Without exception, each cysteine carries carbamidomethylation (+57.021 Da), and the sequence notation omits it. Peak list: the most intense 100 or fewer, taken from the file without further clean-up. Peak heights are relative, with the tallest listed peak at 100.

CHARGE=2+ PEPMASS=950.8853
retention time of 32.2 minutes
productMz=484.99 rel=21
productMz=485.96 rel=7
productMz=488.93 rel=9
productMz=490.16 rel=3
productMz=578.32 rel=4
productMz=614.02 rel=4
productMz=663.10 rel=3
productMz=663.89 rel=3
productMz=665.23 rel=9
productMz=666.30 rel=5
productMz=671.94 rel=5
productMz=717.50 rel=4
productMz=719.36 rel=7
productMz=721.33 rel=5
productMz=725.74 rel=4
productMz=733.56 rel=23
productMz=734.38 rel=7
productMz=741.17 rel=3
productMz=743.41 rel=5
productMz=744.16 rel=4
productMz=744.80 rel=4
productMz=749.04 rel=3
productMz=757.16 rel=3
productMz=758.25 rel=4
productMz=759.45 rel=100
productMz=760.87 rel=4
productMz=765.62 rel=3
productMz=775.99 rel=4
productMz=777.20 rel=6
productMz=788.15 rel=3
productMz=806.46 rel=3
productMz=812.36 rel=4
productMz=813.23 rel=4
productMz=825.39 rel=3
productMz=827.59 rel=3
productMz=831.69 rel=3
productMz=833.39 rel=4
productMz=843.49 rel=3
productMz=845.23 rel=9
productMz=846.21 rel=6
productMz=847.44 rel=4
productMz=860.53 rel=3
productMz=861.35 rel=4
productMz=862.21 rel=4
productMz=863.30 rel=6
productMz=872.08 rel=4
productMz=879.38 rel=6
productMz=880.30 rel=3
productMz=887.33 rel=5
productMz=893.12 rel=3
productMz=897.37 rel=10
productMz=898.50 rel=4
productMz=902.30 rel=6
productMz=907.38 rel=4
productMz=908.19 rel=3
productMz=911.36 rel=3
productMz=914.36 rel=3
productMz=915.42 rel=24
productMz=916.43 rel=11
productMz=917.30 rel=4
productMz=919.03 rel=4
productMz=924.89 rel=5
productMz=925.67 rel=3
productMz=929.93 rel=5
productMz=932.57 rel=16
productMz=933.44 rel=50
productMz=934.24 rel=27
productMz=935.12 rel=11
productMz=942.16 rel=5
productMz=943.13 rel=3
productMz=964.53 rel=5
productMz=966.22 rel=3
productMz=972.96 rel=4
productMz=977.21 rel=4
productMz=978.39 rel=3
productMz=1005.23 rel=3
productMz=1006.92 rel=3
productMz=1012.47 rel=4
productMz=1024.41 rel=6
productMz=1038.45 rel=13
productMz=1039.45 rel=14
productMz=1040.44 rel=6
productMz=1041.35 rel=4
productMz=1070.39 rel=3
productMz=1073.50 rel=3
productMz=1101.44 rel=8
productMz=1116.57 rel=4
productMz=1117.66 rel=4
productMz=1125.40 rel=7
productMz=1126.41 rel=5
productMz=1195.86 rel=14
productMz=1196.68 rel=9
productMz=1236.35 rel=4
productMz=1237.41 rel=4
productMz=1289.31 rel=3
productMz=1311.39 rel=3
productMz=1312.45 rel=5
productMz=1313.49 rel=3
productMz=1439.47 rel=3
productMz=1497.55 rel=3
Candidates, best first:
1. NGTMGEDASPEFSSSNDR (very high)
PTMs: none
Theoretical neutral mass: 1899.7541 Da
Matched intensity: 25%
Backbone bonds with an ion: 5 of 17
Measured neutral mass: 1899.756 Da
Order not fixed by the main ion series: N1-A8, P10-E11, S14-R18
Interpreted peaks:
m/z 578.32: y5
m/z 665.23: y6 +S
m/z 812.36: y7 +F
m/z 1038.45: y9 +PE
m/z 1125.40: y10 +S
m/z 863.30: b9
m/z 1236.35: b12 +PEF
m/z 758.25: b8-H2O
m/z 759.45: b8-NH3
m/z 845.23: b9-H2O
m/z 666.30: y6 isotope
m/z 1126.41: y10 isotope
m/z 1237.41: b12 isotope

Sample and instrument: Digestion enzyme: trypsin. For these spectra the fragmentation method was CID. Fragment tolerance: 0.5 m/z.